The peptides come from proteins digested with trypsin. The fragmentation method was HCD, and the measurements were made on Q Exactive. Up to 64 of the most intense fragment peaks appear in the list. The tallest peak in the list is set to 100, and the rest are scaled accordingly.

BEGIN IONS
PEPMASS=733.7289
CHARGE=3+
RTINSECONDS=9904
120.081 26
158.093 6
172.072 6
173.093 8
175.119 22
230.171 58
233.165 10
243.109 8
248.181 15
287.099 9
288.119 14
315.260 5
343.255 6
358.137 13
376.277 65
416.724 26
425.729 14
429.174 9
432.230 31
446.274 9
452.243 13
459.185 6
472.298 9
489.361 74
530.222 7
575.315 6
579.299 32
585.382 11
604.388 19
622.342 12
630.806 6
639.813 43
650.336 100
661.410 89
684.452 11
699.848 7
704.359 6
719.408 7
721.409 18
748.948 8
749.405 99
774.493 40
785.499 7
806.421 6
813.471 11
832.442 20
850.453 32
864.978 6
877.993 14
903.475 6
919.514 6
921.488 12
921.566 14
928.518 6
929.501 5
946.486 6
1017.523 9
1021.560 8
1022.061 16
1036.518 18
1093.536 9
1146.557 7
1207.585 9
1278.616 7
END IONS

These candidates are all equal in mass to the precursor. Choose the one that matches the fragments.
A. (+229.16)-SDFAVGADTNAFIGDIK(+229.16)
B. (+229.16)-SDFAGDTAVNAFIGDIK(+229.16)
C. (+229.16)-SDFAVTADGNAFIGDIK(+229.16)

The answer is C.

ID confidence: firm
Ions assigned: 120.081 immonium F | 172.072 int. GN | 173.093 int. TA | 230.171 whole tag | 243.109 int. GNA | 287.099 int. DGN | 288.119 int. TAD | 358.137 int. ADGN | 376.277 y1 | 432.230 b2 | 489.361 y2 | 579.299 b3 | 604.388 y3 | 622.342 a4 | 650.336 b4 | 661.410 y4 | 721.409 a5 | 749.405 b5 | 774.493 y5 | 832.442 b6-H2O | 850.453 b6 | 903.475 b7-H2O | 921.488 b7 | 921.566 y6 | 1036.518 b8 | 1093.536 b9 | 1207.585 b10 | 1278.616 b11